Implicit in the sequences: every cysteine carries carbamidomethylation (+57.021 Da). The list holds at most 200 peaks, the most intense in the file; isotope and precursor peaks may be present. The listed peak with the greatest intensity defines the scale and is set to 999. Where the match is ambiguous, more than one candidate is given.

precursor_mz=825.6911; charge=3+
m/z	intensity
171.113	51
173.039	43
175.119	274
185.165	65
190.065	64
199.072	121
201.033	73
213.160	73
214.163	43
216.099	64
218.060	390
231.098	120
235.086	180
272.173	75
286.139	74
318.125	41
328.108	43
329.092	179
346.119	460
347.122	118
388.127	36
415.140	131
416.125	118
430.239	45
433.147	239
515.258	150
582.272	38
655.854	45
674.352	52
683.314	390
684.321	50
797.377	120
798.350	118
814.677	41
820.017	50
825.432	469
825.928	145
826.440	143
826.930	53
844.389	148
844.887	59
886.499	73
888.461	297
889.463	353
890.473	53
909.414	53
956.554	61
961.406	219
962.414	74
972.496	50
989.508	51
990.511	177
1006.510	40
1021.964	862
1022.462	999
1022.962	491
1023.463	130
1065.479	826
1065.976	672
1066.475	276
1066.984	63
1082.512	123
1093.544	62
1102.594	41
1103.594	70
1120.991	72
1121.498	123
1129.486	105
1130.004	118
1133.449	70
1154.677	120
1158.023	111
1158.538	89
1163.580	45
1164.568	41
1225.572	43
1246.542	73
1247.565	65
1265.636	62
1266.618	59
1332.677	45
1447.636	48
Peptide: CGQSPEELRGDLGDYDTMFER 0.99
Modifications: only the fixed ones
Calculated monoisotopic mass: 2474.0478 Da
Intensity explained: 66%
Backbone bonds with an ion: 12 of 20
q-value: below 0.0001
Source protein: Glutamine amidotransferase class-I (Pden_1396, A1B1V3)
Residues: 8-28
Taxon: Paracoccus denitrificans
Measured neutral mass: 2474.051 Da
Order not shown by the fragments: P5-E7, L8-D11, G13-D14, M18-E20
Fragment ions: 171.113 -> int LG, 175.119 -> y1, 190.065 -> a2, 216.099 -> int QS, 218.060 -> b2, 286.139 -> int GDL, 318.125 -> a3, 328.108 -> b3-H2O, 329.092 -> b3-NH3, 346.119 -> b3, 347.122 -> b3 isotope, 415.140 -> b4-H2O, 416.125 -> b4-NH3, 433.147 -> b4, 582.272 -> y4, 683.314 -> y5, 684.321 -> y5 isotope, 798.350 -> y6, 820.017 -> prec-NH3+++, 844.389 -> y14++, 844.887 -> y14++ isotope, 961.406 -> y7, 962.414 -> y7 isotope, 1021.964 -> y17++, 1022.462 -> y17++ isotope, 1022.962 -> y17++ 2nd isotope, 1023.463 -> y17++ 3rd isotope, 1065.479 -> y18++, 1065.976 -> y18++ isotope, 1066.475 -> y18++ 2nd isotope, 1066.984 -> y18++ 3rd isotope, 1120.991 -> y19-NH3++, 1121.498 -> y19-NH3++ isotope, 1129.486 -> y19++, 1133.449 -> y9, 1158.023 -> y20++, 1246.542 -> y10

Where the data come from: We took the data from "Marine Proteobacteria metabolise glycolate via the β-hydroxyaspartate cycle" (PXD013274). Derived from Paracoccus denitrificans PD1222. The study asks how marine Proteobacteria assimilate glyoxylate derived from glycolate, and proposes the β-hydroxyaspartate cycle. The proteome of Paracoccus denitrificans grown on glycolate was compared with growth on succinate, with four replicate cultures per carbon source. Recorded for this sample: strain: PD1222; material: cells; time: mid-exponential phase; extract: SDS lysate, tryptic peptides (SP3). The enzyme used for digestion was trypsin. MS used: Q Exactive.